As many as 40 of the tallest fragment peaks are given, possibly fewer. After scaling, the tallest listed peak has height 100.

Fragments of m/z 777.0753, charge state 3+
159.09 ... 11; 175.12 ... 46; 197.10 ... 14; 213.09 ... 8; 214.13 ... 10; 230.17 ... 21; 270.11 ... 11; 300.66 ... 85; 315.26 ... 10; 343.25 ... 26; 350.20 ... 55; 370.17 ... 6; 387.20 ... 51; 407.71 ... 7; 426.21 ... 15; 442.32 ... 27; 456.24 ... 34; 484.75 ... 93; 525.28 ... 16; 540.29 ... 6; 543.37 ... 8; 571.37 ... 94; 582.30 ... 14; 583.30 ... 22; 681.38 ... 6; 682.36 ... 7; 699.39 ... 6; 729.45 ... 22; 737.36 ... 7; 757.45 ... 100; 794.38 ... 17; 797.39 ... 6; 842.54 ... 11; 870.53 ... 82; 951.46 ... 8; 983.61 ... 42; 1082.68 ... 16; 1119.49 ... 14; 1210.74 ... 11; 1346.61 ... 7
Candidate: (+229.16)-LVEWIIVQC(+47.98)GPDVGRPDR [high, 90%]
Mods: a TMT 6/10/11-plex tag on the N-terminus and trioxidation on C9 | Molecular formula: C99[13C]4H166N27[15N]O31S | Explained intensity: 94% | Bonds covered: 15 of 17 | Source protein: Transgelin (TAGLN, Q01995) | Precursor neutral mass: 2328.204 Da | Order not shown by the fragments: G14-R15, P16-D17
Matched peaks: 175.12: y1 +R, 387.20: y3 +PD, 300.66: y5^2 +GR, 699.39: y6 +V, 350.20: y6^2, 407.71: y7^2 +D, 456.24: y8^2 +P, 484.75: y9^2 +G, 1119.49: y10 +C(+47.98), 1346.61: y12 +VQ, 343.25: b1 +(+229.16)-L, 442.32: b2 +V, 571.37: b3 +E, 757.45: b4 +W, 870.53: b5 +I, 983.61: b6 +I, 1082.68: b7 +V, 1210.74: b8 +Q, 370.17: y3-NH3, 583.30: y5-NH3, 681.38: y6-H2O, 682.36: y6-NH3, 797.39: y7-NH3, 951.46: y9-NH3, 315.26: a1, 543.37: a3, 729.45: a4, 842.54: a5, 213.09: PD internal, 214.13: GR internal, 270.11: GPD internal, 426.21: GRPD internal, 525.28: PDVGR internal, 159.09: imm W, 230.17: intact tag

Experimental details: This one is from Homo sapiens. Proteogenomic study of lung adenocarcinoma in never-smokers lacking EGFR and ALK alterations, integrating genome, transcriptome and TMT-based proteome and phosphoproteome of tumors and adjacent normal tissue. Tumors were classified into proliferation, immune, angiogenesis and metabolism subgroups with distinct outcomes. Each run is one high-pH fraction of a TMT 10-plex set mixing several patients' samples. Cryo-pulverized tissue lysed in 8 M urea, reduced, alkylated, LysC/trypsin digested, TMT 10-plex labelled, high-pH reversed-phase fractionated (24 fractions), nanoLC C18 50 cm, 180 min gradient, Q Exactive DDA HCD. Sample details: material: lung tissue; clinical group: never-smoker lung adenocarcinoma without EGFR or ALK alteration; extract: tryptic peptides, high-pH reversed-phase fraction, global proteome; fraction: 7. Digestion protease: trypsin. How were the spectra acquired? On Q Exactive, using HCD.